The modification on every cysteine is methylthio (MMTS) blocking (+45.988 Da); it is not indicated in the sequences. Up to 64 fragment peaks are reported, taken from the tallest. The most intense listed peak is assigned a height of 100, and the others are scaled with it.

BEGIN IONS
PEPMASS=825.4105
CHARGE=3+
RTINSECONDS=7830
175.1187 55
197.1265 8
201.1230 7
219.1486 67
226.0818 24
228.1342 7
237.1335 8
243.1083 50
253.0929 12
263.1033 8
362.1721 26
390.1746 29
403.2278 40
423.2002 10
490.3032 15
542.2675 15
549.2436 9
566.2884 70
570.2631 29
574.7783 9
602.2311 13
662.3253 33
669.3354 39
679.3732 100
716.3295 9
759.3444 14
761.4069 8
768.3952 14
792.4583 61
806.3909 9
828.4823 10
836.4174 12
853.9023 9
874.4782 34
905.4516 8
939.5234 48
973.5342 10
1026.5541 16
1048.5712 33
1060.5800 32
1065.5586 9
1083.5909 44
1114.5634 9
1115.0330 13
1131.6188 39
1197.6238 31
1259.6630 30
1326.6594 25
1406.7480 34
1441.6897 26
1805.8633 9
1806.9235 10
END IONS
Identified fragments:
| m/z | ion |
|---|---|
| 175.1187 | y1 |
| 403.2278 | y3 |
| 566.2884 | y4 |
| 679.3732 | y5 |
| 792.4583 | y6 |
| 939.5234 | y7 |
| 1026.5541 | y8 |
| 1083.5909 | y9 |
| 1197.6238 | y10 |
| 1326.6594 | y11 |
| 1441.6897 | y12 |
| 853.9023 | y14++ |
| 1805.8633 | y15 |
| 362.1721 | b3 |
| 570.2631 | b5 |
| 669.3354 | b6 |
| 768.3952 | b7 |
| 905.4516 | b8 |
| 574.7783 | b10++ |
| 1065.5586 | y9-H2O |
| 759.3444 | b14-H2O++ |
| 219.1486 | a2 |
| 542.2675 | a5 |
| 237.1335 | HV internal |
| 263.1033 | FD internal |
Peptide call: VFDAHVVHQDENGSFLLYIDR (near certain, 99%)
Mods: none
Precursor mass error: +2.8 ppm
Bond coverage: 16 of 20
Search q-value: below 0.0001
From protein: 3-isopropylmalate dehydratase (LEU1, P07264)
Organism: Saccharomyces cerevisiae
Observed mass: 2473.210 Da
Order not shown by the fragments: V1-D3, A4-H5, I19-D20

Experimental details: The specimen is from Saccharomyces cerevisiae. Conditions of this sample: material: whole cell lysate, affinity pulldown eluate; medium: YPD; time: mid-exponential phase. enzyme=trypsin. Recorded on Q Exactive.